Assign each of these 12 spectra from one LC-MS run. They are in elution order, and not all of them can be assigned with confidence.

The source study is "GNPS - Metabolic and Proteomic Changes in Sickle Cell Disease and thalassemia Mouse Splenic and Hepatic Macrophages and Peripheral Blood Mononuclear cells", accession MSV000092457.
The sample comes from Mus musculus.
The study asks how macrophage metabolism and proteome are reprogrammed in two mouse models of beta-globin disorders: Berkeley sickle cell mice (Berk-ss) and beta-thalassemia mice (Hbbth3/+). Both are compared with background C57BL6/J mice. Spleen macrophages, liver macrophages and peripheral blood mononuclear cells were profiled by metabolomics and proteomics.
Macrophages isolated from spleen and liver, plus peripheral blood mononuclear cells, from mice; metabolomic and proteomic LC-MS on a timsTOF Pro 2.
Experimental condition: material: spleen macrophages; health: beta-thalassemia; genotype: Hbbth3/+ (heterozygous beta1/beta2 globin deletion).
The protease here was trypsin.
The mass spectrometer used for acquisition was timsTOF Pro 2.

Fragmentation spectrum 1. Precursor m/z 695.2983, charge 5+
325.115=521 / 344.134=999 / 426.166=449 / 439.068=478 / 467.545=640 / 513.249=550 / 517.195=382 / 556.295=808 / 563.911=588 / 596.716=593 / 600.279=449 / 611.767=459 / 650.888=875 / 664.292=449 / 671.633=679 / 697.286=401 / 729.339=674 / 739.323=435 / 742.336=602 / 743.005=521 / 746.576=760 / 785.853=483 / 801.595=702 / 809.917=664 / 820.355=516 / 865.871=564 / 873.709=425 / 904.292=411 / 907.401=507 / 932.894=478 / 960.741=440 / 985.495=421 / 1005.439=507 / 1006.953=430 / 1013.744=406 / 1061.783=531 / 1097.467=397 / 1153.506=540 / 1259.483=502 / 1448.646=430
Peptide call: SGQSSRSEQHGSSSGLSSSYGQHGSGSHQSSGHGR as its M+1 isotope (outside chance, 15%); alternatively SGQSSRSEQHGSSSGLSSSYGQ[Deamidated]HGSGSHQSSGHGR (outside chance, 15%); alternatively SGQ[Deamidated]SSRSEQHGSSSGLSSSYGQHGSGSHQSSGHGR (outside chance, 10%); alternatively SGQSSRSEQ[Deamidated]HGSSSGLSSSYGQHGSGSHQSSGHGR (outside chance, 10%)
Peak identities (first sequence): 671.63 is y20^3; 513.25 is y5; 1153.51 is y12; 600.28 is y6; 1006.95 is y20^2

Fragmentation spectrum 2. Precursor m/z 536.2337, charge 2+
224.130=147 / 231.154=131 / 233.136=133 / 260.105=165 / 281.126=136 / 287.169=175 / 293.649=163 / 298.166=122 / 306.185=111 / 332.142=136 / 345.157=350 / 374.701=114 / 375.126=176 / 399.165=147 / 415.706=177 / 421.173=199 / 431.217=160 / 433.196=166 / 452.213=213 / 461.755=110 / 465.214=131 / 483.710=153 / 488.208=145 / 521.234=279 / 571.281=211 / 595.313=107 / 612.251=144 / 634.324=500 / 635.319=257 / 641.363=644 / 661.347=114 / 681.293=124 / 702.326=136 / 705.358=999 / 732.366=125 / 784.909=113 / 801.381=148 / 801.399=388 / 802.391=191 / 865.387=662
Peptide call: VC[Carbamidomethyl]ALM[Dioxidation]SC[Carbamidomethyl]AK (outside chance, 35%)
Peak identities: 260.11 is b2; 465.21 is y4

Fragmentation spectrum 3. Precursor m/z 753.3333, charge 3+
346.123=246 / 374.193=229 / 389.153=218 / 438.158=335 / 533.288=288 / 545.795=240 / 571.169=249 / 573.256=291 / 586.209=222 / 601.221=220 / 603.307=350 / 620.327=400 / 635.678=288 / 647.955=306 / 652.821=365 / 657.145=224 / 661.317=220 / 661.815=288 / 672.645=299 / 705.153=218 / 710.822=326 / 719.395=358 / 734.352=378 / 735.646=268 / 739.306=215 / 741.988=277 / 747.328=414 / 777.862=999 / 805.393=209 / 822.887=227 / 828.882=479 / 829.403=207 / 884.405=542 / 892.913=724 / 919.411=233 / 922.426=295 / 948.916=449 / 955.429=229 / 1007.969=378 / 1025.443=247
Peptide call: EDTQETSFN[Deamidated]DKQDVSEKEK (probable, 95%)
Peak identities: 777.86 is y13^2; 892.91 is y15^2; 884.41 is y15-NH3^2; 747.33 is precursor-H2O^3; 620.33 is y5; 734.35 is y12^2; 719.40 is y6; 603.31 is y10^2; 533.29 is y4; 346.12 is b3; 545.80 is y9^2; 586.21 is b5-NH3

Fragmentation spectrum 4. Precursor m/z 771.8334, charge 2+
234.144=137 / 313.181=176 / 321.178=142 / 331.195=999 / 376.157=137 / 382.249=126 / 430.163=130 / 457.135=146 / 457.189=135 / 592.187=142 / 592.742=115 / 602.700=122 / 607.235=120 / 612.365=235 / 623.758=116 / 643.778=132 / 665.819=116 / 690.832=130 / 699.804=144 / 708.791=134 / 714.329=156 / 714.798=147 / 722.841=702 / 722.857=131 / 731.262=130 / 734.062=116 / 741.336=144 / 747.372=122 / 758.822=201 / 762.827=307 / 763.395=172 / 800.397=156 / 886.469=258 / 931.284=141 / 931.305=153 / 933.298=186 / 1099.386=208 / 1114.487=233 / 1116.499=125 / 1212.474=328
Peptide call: RSS[Phospho]DTC[Carbamidomethyl]GSPALPSK (outside chance, 35%); alternatively RS[Phospho]SDTC[Carbamidomethyl]GSPALPSK (outside chance, 20%)
The doubt is over which residue is modified.
Peak identities (first sequence): 331.20 is y3; 722.84 is precursor-H3PO4^2; 1212.47 is b11; 762.83 is precursor-H2O^2; 612.37 is y6; 1114.49 is b11-H3PO4; 1099.39 is b10; 313.18 is y3-H2O; 931.31 is b8; 234.14 is y2

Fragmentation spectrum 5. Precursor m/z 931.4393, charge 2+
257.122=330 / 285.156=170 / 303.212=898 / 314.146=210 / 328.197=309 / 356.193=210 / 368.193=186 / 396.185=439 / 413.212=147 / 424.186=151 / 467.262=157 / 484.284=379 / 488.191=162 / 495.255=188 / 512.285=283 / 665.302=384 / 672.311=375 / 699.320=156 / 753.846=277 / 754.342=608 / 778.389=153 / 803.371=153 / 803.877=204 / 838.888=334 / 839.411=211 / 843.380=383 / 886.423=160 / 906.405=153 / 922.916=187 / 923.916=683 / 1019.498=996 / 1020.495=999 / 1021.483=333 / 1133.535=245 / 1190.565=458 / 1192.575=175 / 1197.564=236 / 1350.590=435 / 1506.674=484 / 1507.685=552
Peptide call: ANAVGVC[Carbamidomethyl]GNPSGLC[Carbamidomethyl]SDKR (secure, 99%)
Peak identities: 1020.50 is y9 13C; 1019.50 is y9; 303.21 is y2; 1507.69 is y14 13C; 1506.67 is y14; 1190.57 is y11; 396.19 is b5-NH3; 1350.59 is y12; 665.30 is y5; 843.38 is b9; 484.28 is a6; 672.31 is b7; 838.89 is y16^2; 257.12 is b3; 328.20 is a4; 512.29 is b6; 753.85 is y14^2; 1133.54 is y10; 1197.56 is b13; 356.19 is b4; 803.88 is y15^2 13C; 495.26 is b6-NH3; 922.92 is precursor-NH3^2; 285.16 is int NAV; 778.39 is y6; 803.37 is y15^2; 413.21 is b5

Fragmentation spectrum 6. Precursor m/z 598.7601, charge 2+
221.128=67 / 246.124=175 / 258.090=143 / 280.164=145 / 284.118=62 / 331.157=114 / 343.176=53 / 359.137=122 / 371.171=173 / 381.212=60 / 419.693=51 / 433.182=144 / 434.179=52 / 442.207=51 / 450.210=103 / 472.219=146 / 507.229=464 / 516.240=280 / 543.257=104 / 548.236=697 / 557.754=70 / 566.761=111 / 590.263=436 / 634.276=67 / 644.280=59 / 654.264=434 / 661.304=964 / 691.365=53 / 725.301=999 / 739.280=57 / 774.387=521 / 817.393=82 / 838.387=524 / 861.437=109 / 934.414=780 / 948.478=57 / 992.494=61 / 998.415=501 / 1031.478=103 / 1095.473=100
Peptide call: TPC[Carbamidomethyl]LAM[Oxidation]GW[Dioxidation]GR (probable, 85%)
Peak identities: 725.30 is y6; 661.30 is y6-CH4SO; 934.41 is y8-CH4SO; 548.24 is y9^2; 838.39 is y7; 774.39 is y7-CH4SO; 998.42 is y8; 507.23 is y4; 590.26 is y5-CH4SO; 654.26 is y5; 516.24 is y9-CH4SO^2; 371.17 is int PC[Carbamidomethyl]L; 472.22 is b4; 433.18 is y3-NH3; 258.09 is int PC[Carbamidomethyl]; 359.14 is b3; 566.76 is precursor-CH4SO^2; 543.26 is b5; 450.21 is y3; 1095.47 is y9; 442.21 is int PC[Carbamidomethyl]LA; 419.69 is y7^2

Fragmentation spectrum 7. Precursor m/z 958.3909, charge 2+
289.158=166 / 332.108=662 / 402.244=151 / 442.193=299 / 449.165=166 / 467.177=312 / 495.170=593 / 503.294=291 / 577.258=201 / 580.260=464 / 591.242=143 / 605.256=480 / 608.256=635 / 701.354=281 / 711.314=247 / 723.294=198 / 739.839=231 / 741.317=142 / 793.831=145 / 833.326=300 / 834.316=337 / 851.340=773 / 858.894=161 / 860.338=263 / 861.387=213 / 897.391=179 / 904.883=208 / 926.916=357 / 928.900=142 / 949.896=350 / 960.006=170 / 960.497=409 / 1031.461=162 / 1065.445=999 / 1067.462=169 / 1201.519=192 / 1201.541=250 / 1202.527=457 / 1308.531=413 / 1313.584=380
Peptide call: TDDYLDQP[Oxidation]C[Carbamidomethyl]C[Carbamidomethyl]ETINR (favoured, 75%)
Peak identities: 1065.45 is y8; 851.34 is b7; 332.11 is b3; 608.26 is b5; 495.17 is b4; 580.26 is a5; 1308.53 is y10; 834.32 is b7-NH3; 467.18 is a4; 833.33 is b7-H2O; 503.29 is y4; 711.31 is y11^2; 289.16 is y2; 402.24 is y3

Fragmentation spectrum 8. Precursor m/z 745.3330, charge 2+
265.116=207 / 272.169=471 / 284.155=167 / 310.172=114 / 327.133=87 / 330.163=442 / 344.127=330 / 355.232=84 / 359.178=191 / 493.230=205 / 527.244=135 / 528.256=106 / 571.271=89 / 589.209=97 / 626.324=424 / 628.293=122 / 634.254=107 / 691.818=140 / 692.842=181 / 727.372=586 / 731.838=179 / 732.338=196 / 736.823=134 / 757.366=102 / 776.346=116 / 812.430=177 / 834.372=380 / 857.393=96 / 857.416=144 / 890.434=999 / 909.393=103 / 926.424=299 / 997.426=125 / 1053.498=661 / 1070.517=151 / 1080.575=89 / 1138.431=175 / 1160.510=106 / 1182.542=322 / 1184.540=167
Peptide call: not identified

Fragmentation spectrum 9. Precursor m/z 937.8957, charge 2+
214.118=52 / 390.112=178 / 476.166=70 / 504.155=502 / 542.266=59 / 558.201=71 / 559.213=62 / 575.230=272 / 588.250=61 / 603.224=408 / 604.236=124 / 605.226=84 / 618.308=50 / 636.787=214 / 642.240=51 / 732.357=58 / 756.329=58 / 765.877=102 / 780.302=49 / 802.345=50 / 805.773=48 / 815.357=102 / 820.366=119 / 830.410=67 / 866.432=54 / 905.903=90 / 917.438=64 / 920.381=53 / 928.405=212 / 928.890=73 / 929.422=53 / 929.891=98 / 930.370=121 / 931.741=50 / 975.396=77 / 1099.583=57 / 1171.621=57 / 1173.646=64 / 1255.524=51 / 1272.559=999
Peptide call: C[Pyro-carbamidomethyl]VM[Oxidation]NVPSLC[Carbamidomethyl]GTDHTER (uncertain, 40%)
Peak identities: 1272.56 is y11; 504.16 is b4; 603.22 is b5; 575.23 is a5; 636.79 is y11^2; 390.11 is b3; 815.36 is y7; 975.40 is y8; 928.89 is precursor-H2O^2; 588.25 is y10^2; 542.27 is y4; 214.12 is int NV; 1255.52 is y11-NH3

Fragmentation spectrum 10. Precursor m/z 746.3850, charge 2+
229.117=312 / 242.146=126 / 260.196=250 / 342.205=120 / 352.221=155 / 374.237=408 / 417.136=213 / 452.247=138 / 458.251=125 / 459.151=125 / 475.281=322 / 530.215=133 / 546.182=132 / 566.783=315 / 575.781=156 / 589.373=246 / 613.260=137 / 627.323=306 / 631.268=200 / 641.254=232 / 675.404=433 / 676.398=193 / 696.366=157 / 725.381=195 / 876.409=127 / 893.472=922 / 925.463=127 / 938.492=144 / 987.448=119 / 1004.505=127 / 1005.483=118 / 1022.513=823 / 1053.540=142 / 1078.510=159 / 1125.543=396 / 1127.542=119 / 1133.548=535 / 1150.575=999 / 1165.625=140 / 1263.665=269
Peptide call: EVIQEW[Dioxidation]SLTNIK (probable, 90%)
Peak identities: 1150.58 is y9; 893.47 is y7; 1022.51 is y8; 1133.55 is y9-NH3; 675.40 is y6; 374.24 is y3; 475.28 is y4; 566.78 is y9-H2O^2; 229.12 is b2; 1263.67 is y10; 260.20 is y2; 575.78 is y9^2; 452.25 is b4-H2O; 1004.51 is y8-H2O; 342.21 is b3; 1005.48 is y8-NH3

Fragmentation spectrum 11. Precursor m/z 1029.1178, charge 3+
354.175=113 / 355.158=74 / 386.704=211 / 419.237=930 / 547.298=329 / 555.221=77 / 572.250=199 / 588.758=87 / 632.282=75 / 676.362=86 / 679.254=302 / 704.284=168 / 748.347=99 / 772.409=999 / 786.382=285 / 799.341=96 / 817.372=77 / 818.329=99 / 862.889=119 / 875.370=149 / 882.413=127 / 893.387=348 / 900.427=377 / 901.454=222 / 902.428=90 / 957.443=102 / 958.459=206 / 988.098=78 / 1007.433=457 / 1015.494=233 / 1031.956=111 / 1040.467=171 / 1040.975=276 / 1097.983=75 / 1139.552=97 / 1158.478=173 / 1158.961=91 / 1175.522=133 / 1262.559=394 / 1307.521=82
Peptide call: QC[Carbamidomethyl]M[Dioxidation]GAVTLNPAADSFDISC[Carbamidomethyl]NEPGAQPFR (outside chance, 35%)
Peak identities: 772.41 is y7; 419.24 is y3; 1007.43 is b9; 1262.56 is y11; 893.39 is b8; 547.30 is y4; 679.25 is b6; 1015.49 is y9; 901.45 is y8; 386.70 is y7^2; 875.37 is b8-H2O; 1175.52 is b11; 862.89 is y15^2; 354.18 is int NPAA

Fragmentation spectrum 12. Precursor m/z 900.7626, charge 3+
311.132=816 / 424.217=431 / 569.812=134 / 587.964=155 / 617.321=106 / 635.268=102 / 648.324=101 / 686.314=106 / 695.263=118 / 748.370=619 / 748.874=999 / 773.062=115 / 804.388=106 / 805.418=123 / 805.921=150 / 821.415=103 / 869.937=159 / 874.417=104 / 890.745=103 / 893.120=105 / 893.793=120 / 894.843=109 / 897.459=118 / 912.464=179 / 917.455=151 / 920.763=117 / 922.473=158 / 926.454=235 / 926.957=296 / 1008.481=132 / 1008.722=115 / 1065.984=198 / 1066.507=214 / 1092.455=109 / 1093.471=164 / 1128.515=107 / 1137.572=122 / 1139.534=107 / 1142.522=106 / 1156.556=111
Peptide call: [Glu->pyro-Glu]-EAQIFDYNEIPNFPQSTVQGHAGR (uncertain, 40%)
Peak identities: 748.87 is y14^2 13C; 311.13 is b3; 748.37 is y14^2; 424.22 is b4; 926.96 is y17^2 13C; 926.45 is y17^2; 912.46 is y9; 917.46 is y17-H2O^2; 1137.57 is y11; 1092.46 is b9; 686.31 is b6